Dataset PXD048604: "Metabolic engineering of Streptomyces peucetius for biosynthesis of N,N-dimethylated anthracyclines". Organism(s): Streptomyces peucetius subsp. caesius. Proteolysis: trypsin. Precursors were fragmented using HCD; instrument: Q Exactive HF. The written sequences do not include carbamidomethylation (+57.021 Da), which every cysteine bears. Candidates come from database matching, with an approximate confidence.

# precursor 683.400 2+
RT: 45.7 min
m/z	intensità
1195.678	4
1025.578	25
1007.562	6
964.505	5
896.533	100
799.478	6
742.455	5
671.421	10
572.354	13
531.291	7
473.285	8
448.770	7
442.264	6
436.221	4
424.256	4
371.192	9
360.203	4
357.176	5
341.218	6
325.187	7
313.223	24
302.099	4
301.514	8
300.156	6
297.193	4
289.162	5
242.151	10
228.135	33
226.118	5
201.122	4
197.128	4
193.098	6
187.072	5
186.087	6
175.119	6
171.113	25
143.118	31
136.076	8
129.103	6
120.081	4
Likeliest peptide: VAGIEPGAVVLAGGR
Estimated confidence: secure, 99%
Mods: none
Formula: C60H104N18O18
Monoisotopic mass: 1364.7776 Da
What each peak is: a2 = 143.118, b2 = 171.113, y1 = 175.119, internal-AGG = 186.087, internal-PGA = 226.118, b3 = 228.135, internal-AGI = 242.151, y3 = 289.162, internal-GIE = 300.156, a4 = 313.223, internal-PGAV = 325.187, b4 = 341.218, y4 = 360.203, internal-AGIE = 371.192, internal-PGAVV = 424.256, y10++ = 448.770, y5 = 473.285, y6 = 572.354, y7 = 671.421, y8 = 742.455, y9 = 799.478, y10 = 896.533, y11-H2O = 1007.562, y11 = 1025.578, y13 = 1195.678